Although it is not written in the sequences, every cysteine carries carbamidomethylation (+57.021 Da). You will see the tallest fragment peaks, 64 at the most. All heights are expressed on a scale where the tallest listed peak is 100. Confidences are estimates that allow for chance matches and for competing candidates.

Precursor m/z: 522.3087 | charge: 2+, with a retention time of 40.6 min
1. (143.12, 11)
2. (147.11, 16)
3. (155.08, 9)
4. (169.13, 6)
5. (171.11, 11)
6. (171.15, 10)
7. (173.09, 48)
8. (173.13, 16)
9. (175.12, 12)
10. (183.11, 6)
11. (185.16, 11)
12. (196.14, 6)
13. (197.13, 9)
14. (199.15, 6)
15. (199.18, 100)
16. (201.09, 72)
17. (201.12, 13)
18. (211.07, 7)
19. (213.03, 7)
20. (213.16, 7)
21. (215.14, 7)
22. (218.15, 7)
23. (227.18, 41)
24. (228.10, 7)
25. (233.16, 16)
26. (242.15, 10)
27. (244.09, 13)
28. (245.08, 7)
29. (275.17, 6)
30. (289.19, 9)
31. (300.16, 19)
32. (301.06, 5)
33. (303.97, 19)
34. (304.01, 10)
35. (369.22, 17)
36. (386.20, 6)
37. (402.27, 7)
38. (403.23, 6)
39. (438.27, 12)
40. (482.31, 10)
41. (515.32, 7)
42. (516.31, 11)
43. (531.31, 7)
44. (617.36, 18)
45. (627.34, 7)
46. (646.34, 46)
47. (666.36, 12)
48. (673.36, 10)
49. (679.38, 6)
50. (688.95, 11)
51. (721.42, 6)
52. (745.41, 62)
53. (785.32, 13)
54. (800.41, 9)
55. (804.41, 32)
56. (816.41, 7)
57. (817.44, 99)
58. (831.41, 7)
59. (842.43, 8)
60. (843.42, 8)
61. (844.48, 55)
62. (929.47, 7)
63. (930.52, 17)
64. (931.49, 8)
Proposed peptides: {"LLAETLQQK": "99%"}
Elemental formula: C46H82N12O15 | Monoisotopic mass: 1042.6023 Da | Matched intensity: 30% | Bonds covered: 7 of 8 | Species: Bos taurus | Observed mass: 1042.603 Da | Order not fixed by the main ion series: A3-E4
Fragment matches:
1. (143.12, 11) unknown
2. (147.11, 16) y1
3. (155.08, 9) unknown
4. (169.13, 6) unknown
5. (171.11, 11) unknown
6. (171.15, 10) unknown
7. (173.09, 48) unknown
8. (173.13, 16) unknown
9. (175.12, 12) unknown
10. (183.11, 6) unknown
11. (185.16, 11) unknown
12. (196.14, 6) unknown
13. (197.13, 9) unknown
14. (199.15, 6) unknown
15. (199.18, 100) a2
16. (201.09, 72) unknown
17. (201.12, 13) unknown
18. (211.07, 7) unknown
19. (213.03, 7) unknown
20. (213.16, 7) unknown
21. (215.14, 7) unknown
22. (218.15, 7) unknown
23. (227.18, 41) b2
24. (228.10, 7) unknown
25. (233.16, 16) unknown
26. (242.15, 10) unknown
27. (244.09, 13) unknown
28. (245.08, 7) unknown
29. (275.17, 6) y2
30. (289.19, 9) unknown
31. (300.16, 19) unknown
32. (301.06, 5) unknown
33. (303.97, 19) unknown
34. (304.01, 10) unknown
35. (369.22, 17) unknown
36. (386.20, 6) y3-NH3
37. (402.27, 7) unknown
38. (403.23, 6) y3
39. (438.27, 12) unknown
40. (482.31, 10) unknown
41. (515.32, 7) unknown
42. (516.31, 11) y4
43. (531.31, 7) unknown
44. (617.36, 18) y5
45. (627.34, 7) unknown
46. (646.34, 46) unknown
47. (666.36, 12) unknown
48. (673.36, 10) unknown
49. (679.38, 6) unknown
50. (688.95, 11) unknown
51. (721.42, 6) unknown
52. (745.41, 62) unknown
53. (785.32, 13) unknown
54. (800.41, 9) y7-NH3
55. (804.41, 32) unknown
56. (816.41, 7) unknown
57. (817.44, 99) y7
58. (831.41, 7) unknown
59. (842.43, 8) unknown
60. (843.42, 8) unknown
61. (844.48, 55) unknown
62. (929.47, 7) unknown
63. (930.52, 17) y8
64. (931.49, 8) unknown
Probably mixed in: AEVVDEIAAK, charge 2, m/z 522.78; its peaks: b2 201.09, y2 218.15, y3 289.19, b3 300.16, y4 402.27, y5 531.31, y6 646.34, y7 745.41, y8 844.48

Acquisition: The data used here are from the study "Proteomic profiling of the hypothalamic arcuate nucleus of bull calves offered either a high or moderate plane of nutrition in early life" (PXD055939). Origin (species): Bos taurus. Sample details: material: hypothalamic arcuate nucleus. Digestion protease: trypsin. MS2 spectra: HCD, acquired on Q Exactive HF.